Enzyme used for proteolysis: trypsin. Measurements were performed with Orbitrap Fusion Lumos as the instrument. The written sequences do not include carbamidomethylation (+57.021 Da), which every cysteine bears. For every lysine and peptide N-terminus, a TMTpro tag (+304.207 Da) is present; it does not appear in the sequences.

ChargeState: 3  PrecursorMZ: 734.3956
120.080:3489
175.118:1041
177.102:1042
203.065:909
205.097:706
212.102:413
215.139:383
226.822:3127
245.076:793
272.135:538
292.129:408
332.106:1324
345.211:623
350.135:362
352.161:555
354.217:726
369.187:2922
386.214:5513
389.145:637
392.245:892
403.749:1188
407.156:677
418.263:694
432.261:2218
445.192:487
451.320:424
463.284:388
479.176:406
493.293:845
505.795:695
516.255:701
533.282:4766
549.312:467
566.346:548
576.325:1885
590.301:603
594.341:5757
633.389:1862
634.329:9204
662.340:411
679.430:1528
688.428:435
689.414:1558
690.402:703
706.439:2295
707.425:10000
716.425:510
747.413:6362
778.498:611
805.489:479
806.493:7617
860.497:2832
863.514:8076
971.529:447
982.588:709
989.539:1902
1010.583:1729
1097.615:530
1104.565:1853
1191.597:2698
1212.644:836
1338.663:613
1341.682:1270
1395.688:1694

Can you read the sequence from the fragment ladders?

Precursor at m/z 734.3956 and 3+, hence neutral mass 2200.165 Da.

y fragments, read from the C-terminus, starting with one water and one proton (19.018):
y1 175.118: +156.100 = R
y3 386.214: +211.096 = a gap, perhaps N + P
y4 533.282: +147.068 = F
y5 634.329: +101.047 = T
y6 747.413: +113.084 = L/I
y7 860.497: +113.084 = L/I
y8 989.539: +129.042 = E
y9 1104.565: +115.026 = D
y10 1191.597: +87.032 = S
y11 1338.663: +147.066 = F
y12 1395.688: +57.025 = G
Beyond the last y ion, up to the whole peptide (MH+): 805.48 = an open gap

Beginning at a proton (1.007), read the b ions from the N-terminus:
b1 392.245: +391.238 = S with the terminal +304.21
b2 493.293: +101.048 = T
b3 594.341: +101.048 = T
b4 707.425: +113.084 = L/I
b5 806.493: +99.068 = V
b6 863.514: +57.021 = G
b7 1010.583: +147.069 = F
b8 1097.615: +87.032 = S
b9 1212.644: +115.029 = D
b10 1341.682: +129.038 = E

The steps fix STTLVGFSDELLTF(211.096 Da)R, where a mass stands for residues that they leave open. Read L as L or I.

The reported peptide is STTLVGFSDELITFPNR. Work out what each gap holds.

Gap 211.096 -> PN (211.096)
Total: 2200.170 Da calculated, 2200.165 Da from the precursor.

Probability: 99%
Fragment annotation:
m/z 120.080: imm(F)
m/z 175.118: y1
m/z 177.102: internal-GF-CO
m/z 203.065: internal-SD
m/z 205.097: internal-GF
m/z 212.102: internal-PN
m/z 215.139: internal-TL
m/z 245.076: internal-DE
m/z 272.135: y2-NH3
m/z 292.129: internal-GFS
m/z 332.106: internal-SDE
m/z 350.135: internal-FSD
m/z 369.187: y3-NH3
m/z 386.214: y3
m/z 392.245: b1
m/z 407.156: internal-GFSD
m/z 445.192: internal-SDEL
m/z 479.176: internal-FSDE
m/z 493.293: b2
m/z 516.255: y4-NH3
m/z 533.282: y4
m/z 566.346: a3
m/z 576.325: b3-H2O
m/z 594.341: b3
m/z 634.329: y5
m/z 679.430: a4
m/z 689.414: b4-H2O
m/z 707.425: b4
m/z 747.413: y6
m/z 778.498: a5
m/z 806.493: b5
m/z 860.497: y7
m/z 863.514: b6
m/z 971.529: y8-H2O
m/z 982.588: a7
m/z 989.539: y8
m/z 1010.583: b7
m/z 1097.615: b8
m/z 1104.565: y9
m/z 1191.597: y10
m/z 1212.644: b9
m/z 1338.663: y11
m/z 1341.682: b10
m/z 1395.688: y12